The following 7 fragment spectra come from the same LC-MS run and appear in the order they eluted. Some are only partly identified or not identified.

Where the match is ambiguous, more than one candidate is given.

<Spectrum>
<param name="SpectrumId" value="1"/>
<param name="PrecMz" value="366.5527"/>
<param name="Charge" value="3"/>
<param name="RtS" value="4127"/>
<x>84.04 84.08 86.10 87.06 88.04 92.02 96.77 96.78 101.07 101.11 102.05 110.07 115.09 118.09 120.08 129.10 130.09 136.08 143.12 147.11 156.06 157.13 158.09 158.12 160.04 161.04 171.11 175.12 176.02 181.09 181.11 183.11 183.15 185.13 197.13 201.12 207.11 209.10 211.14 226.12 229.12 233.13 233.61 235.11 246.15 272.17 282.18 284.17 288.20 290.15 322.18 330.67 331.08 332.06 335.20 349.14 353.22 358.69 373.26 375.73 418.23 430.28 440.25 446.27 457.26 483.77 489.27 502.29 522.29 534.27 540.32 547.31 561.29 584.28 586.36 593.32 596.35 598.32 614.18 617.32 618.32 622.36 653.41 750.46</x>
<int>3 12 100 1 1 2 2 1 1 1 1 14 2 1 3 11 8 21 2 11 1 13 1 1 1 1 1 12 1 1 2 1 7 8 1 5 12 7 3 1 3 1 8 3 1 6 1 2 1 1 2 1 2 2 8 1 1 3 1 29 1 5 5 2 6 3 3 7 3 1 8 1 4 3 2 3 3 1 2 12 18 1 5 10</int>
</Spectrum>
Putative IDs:
#1 LAYPIAK(cam)HK - 70%
#2 LAYPIAKH(cam)K - 5%
The doubt is over which residue is modified.
Marked peaks under the best match:
- y_1, 147.11
- y_2, 284.17
- y_4, 540.32
- y_5, 653.41
- y_6, 750.46
- y_6²⁺, 375.73
- y_7²⁺, 457.26
- b_2, 185.13
- y_1-H2O, 129.10
- y_1-NH3, 130.09
- a_2, 157.13
- int(PI-CO), 183.15
- int(AY-CO), 207.11
- int(PI), 211.14
- int(AY), 235.11
- int(PIA), 282.18
- imm(K-NH3), 84.08
- imm(L/I), 86.10
- imm(K), 101.11
- imm(H), 110.07
- imm(Y), 136.08

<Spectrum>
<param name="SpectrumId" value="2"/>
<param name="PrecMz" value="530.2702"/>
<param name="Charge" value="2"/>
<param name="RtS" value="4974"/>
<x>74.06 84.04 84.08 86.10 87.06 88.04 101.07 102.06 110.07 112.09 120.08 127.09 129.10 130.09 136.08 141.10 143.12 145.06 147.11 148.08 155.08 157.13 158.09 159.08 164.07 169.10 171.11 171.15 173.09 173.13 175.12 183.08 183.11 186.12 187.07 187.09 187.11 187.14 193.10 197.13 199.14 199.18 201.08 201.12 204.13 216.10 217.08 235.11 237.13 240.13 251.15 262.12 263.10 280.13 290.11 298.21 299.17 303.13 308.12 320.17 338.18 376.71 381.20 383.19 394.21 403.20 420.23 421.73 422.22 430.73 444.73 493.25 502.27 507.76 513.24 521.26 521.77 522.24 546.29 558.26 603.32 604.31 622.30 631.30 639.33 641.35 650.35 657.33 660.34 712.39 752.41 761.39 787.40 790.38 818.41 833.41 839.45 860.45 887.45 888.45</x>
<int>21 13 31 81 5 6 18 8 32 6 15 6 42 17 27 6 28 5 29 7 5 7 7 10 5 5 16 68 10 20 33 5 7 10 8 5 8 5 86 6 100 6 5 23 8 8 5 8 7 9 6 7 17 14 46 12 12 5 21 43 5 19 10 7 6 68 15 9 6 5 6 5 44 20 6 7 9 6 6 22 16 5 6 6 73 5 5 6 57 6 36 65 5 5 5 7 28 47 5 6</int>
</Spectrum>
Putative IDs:
#1 (cam)-YSIHVGGNR - 90%
Calculated mass: 1058.5257 Da; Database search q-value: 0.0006
Marked peaks:
- y_1, 175.12
- y_4, 403.20
- y_5, 502.27
- y_6, 639.33
- y_6²⁺, 320.17
- y_7, 752.41
- y_7²⁺, 376.71
- y_8, 839.45
- y_8²⁺, 420.23
- b_2, 308.12
- b_4, 558.26
- b_5, 657.33
- y_1-NH3, 158.09
- y_6-NH3, 622.30
- b_2-H2O, 290.11
- a_1, 193.10
- a_2, 280.13
- precursor-H2O²⁺, 521.26
- int(SI-CO), 173.13
- int(SI-H2O), 183.11
- int(SI), 201.12
- int(HV), 237.13
- int(IH), 251.15
- int(SIH), 338.18
- imm(L/I), 86.10
- imm(N), 87.06
- imm(H), 110.07
- imm(R-NH3), 112.09
- imm(Y), 136.08
- precursor-H2O²⁺ iso1, 521.77

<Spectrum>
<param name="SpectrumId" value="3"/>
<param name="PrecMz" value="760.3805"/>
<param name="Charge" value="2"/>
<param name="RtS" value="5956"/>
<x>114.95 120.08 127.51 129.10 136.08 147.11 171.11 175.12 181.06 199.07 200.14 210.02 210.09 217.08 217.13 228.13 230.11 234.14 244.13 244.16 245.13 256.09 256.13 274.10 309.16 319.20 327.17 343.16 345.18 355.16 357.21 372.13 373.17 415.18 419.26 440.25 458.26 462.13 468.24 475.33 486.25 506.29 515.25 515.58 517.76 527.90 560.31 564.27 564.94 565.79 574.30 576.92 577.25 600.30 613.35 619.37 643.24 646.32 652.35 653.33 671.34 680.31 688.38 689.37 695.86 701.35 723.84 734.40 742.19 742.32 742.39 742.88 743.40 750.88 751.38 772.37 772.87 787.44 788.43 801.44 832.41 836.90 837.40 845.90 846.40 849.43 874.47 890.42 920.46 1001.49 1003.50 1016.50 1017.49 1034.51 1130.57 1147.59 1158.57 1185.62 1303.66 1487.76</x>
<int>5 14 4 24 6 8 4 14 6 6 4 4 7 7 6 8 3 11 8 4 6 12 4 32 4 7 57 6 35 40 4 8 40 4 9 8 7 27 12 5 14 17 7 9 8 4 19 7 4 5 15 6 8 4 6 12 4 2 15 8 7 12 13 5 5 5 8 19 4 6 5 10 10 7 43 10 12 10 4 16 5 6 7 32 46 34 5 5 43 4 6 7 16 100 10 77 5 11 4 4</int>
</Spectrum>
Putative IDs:
#1 ESGVINADDLSK(cam)SK - 90%
Calculated mass: 1518.7526 Da; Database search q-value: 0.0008
Marked peaks:
- y_1, 147.11
- y_2, 234.14
- y_3, 419.26
- y_4, 506.29
- y_5, 619.37
- y_6, 734.40
- y_7, 849.43
- y_8, 920.46
- y_9, 1034.51
- y_9²⁺, 517.76
- y_10, 1147.59
- y_10²⁺, 574.30
- y_12²⁺, 652.35
- y_13²⁺, 695.86
- b_2, 217.08
- b_3, 274.10
- b_4, 373.17
- b_5, 486.25
- b_6, 600.30
- b_7, 671.34
- y_1-H2O, 129.10
- y_7-NH3, 832.41
- y_9-H2O, 1016.50
- y_9-NH3, 1017.49
- y_10-NH3, 1130.57
- y_10-NH3²⁺, 565.79
- b_2-H2O, 199.07
- b_3-H2O, 256.09
- b_4-H2O, 355.16
- b_5-H2O, 468.24
- b_7-H2O, 653.33
- a_4, 345.18
- precursor-H2O²⁺, 751.38
- int(IN-CO), 200.14
- int(IN), 228.13
- int(SGV), 244.13
- int(SGVI), 357.21
- int(ADDL), 415.18

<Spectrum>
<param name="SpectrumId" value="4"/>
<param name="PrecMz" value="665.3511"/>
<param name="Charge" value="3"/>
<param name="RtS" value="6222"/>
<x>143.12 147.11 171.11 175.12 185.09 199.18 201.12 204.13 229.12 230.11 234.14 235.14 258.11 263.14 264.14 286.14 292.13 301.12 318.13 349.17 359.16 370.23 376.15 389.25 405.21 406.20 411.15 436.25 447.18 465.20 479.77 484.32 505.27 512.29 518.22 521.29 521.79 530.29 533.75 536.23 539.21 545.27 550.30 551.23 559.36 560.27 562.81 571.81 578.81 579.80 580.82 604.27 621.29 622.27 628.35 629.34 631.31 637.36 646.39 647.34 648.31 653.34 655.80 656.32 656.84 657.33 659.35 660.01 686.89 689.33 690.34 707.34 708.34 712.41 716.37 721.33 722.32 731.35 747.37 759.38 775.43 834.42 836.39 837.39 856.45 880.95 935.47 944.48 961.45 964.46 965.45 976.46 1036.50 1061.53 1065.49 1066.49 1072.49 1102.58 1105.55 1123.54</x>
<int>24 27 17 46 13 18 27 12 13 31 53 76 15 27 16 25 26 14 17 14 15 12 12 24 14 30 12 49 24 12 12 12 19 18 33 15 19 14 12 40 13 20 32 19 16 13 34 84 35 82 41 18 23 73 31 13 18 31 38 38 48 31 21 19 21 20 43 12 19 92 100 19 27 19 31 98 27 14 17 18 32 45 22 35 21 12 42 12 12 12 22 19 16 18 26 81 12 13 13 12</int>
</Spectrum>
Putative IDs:
#1 RITISK(cam)DSTTIVASDDSK - 60%
#2 RITISKD(cam)STTIVASDDSK - 15%
The doubt is over which residue is modified.
Marked peaks under the best match:
- y_1, 147.11
- y_2, 234.14
- y_3, 349.17
- y_5, 551.23
- y_6, 622.27
- y_7, 721.33
- y_8, 834.42
- y_9, 935.47
- y_10, 1036.50
- y_11, 1123.54
- b_4, 484.32
- b_7²⁺, 436.25
- b_8²⁺, 479.77
- b_9²⁺, 530.29
- b_10²⁺, 580.82
- b_11²⁺, 637.36
- b_12²⁺, 686.89
- b_16²⁺, 880.95
- y_11-H2O, 1105.55
- b_6-NH3²⁺, 370.23
- b_9-H2O²⁺, 521.29
- b_10-H2O²⁺, 571.81
- b_11-H2O²⁺, 628.35
- precursor-H2O³⁺, 659.35
- b_9-H2O²⁺ iso1, 521.79

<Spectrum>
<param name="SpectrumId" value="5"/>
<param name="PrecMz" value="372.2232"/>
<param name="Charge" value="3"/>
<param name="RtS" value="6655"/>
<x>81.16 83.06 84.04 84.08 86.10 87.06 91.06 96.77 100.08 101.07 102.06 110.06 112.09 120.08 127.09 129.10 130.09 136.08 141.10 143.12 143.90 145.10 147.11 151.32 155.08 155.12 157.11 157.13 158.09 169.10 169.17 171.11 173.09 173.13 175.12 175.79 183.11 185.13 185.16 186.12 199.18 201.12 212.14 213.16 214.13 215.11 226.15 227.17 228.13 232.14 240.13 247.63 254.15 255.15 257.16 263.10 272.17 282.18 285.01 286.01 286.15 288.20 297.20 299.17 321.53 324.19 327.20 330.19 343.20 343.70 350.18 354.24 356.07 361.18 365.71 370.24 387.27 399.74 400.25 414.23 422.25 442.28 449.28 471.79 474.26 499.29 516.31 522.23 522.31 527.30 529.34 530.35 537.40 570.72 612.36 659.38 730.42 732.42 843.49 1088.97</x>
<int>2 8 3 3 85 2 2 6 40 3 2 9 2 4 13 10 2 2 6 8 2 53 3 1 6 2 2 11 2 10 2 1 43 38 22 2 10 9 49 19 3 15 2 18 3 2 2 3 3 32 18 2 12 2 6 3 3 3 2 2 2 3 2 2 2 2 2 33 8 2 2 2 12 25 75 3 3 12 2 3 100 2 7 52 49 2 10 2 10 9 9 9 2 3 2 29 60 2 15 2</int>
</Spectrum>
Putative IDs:
#1 ATVLAK(cam)IEGR - 90%
Calculated mass: 1113.6506 Da; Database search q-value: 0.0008
Marked peaks:
- y_1, 175.12
- y_2, 232.14
- y_3, 361.18
- y_4, 474.26
- y_5, 659.38
- y_5²⁺, 330.19
- y_6, 730.42
- y_6²⁺, 365.71
- y_7, 843.49
- y_7²⁺, 422.25
- y_8²⁺, 471.79
- y_9²⁺, 522.31
- b_2, 173.09
- y_1-NH3, 158.09
- y_2-H2O, 214.13
- y_2-NH3, 215.11
- b_2-H2O, 155.08
- b_3-H2O, 254.15
- a_2, 145.10
- int(LA-CO), 157.13
- int(TV-CO), 173.13
- int(TV-H2O), 183.11
- int(LA), 185.13
- int(VL-CO), 185.16
- int(TV), 201.12
- int(VL), 213.16
- int(AK(cam)), 257.16
- int(LAK(cam)), 370.24
- int(AK(cam)IE), 499.29
- imm(E-H2O), 84.04
- imm(L/I), 86.10
- imm(E), 102.06
- imm(R-NH3), 112.09

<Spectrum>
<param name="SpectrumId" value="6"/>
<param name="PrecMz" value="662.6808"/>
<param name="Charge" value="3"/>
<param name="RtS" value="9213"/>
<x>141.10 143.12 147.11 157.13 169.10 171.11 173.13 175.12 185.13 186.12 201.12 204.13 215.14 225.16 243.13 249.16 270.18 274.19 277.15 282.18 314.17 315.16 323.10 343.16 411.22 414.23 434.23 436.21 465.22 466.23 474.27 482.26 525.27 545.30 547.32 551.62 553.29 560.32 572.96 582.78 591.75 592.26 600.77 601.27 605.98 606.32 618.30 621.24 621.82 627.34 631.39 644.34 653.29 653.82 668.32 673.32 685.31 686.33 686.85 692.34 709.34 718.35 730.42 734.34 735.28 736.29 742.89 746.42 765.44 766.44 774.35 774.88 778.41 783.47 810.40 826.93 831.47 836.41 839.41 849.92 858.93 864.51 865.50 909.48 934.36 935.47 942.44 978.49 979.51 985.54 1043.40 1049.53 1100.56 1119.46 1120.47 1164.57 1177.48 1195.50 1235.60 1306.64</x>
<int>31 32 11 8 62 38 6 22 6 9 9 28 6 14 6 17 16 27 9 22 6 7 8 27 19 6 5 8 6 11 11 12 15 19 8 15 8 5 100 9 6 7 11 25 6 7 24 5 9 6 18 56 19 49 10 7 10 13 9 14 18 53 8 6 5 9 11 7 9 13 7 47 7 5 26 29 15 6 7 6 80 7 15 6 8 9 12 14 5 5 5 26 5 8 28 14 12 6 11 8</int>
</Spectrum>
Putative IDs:
#1 GLVPAIEAADAM(ox)TK(cam)AAEVR - 90%
Calculated mass: 1985.0252 Da; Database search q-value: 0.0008
Marked peaks:
- y_1, 175.12
- y_2, 274.19
- y_4, 474.27
- y_5, 545.30
- y_6, 730.42
- y_7, 831.47
- y_9, 1049.53
- y_9²⁺, 525.27
- y_10, 1164.57
- y_10²⁺, 582.78
- y_11, 1235.60
- y_11²⁺, 618.30
- y_12, 1306.64
- y_12²⁺, 653.82
- y_13²⁺, 718.35
- y_14²⁺, 774.88
- y_15²⁺, 810.40
- y_16²⁺, 858.93
- y_16³⁺, 572.96
- y_17³⁺, 605.98
- b_2, 171.11
- b_3, 270.18
- y_9-CH4SO, 985.54
- y_10-CH4SO, 1100.56
- y_12-CH4SO²⁺, 621.82
- y_13-H2O²⁺, 709.34
- y_14-CH4SO²⁺, 742.89
- y_15-CH4SO²⁺, 778.41
- y_16-CH4SO²⁺, 826.93
- y_16-H2O²⁺, 849.92
- a_2, 143.12
- int(PAI), 282.18
- int(AIE), 314.17
- int(PAIE), 411.22
- int(PAIEA), 482.26
- int(PAIEAA), 553.29

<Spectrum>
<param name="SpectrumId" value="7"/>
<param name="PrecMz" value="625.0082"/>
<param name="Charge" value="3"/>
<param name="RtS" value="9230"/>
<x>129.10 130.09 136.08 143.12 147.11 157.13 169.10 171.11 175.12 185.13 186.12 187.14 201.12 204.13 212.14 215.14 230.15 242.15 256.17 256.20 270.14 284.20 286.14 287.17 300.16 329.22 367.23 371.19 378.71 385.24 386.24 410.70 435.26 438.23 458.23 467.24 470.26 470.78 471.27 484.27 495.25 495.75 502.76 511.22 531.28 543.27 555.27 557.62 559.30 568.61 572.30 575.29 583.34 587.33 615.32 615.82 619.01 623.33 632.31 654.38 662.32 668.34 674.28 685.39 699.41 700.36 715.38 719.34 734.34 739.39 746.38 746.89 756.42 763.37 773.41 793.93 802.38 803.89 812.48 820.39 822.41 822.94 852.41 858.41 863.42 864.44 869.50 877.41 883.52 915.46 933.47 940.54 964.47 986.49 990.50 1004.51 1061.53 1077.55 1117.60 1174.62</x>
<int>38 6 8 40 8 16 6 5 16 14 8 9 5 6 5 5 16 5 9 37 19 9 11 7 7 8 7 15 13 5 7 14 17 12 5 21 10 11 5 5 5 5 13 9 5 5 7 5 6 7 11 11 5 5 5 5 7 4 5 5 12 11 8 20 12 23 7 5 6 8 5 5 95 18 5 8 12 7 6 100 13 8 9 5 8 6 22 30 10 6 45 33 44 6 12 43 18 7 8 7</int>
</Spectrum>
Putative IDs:
#1 TK(cam)VDALAIAIGTSHGAYK - 65%
Marked peaks:
- y_1, 147.11
- y_4, 438.23
- y_5, 575.29
- y_6, 662.32
- y_7, 763.37
- y_8, 820.39
- y_8²⁺, 410.70
- y_9, 933.47
- y_9²⁺, 467.24
- y_10, 1004.51
- y_10²⁺, 502.76
- y_11, 1117.60
- y_11²⁺, 559.30
- y_16²⁺, 793.93
- b_2, 287.17
- b_3, 386.24
- b_5, 572.30
- b_6, 685.39
- b_7, 756.42
- b_7²⁺, 378.71
- b_8, 869.50
- b_8²⁺, 435.26
- b_9, 940.54
- b_9²⁺, 470.78
- y_1-H2O, 129.10
- y_1-NH3, 130.09
- y_8-H2O, 802.38
- y_9-H2O, 915.46
- y_9-H2O²⁺, 458.23
- b_2-NH3, 270.14
- b_5-NH3, 555.27
- b_7-NH3, 739.39
- precursor-H2O³⁺, 619.01
- int(IG-CO), 143.12
- int(AL-CO), 157.13
- int(IG), 171.11
- int(AL), 185.13
- int(AIG), 242.15
- int(ALA), 256.17
- int(VDA), 286.14
- int(DAL), 300.16
- int(DALA), 371.19
- imm(Y), 136.08

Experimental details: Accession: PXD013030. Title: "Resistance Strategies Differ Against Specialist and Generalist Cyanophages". Recorded for this sample: organism: Synechococcus; treatment: cyanophage infection. The proteins had been digested by trypsin. Acquired on Q Exactive with HCD.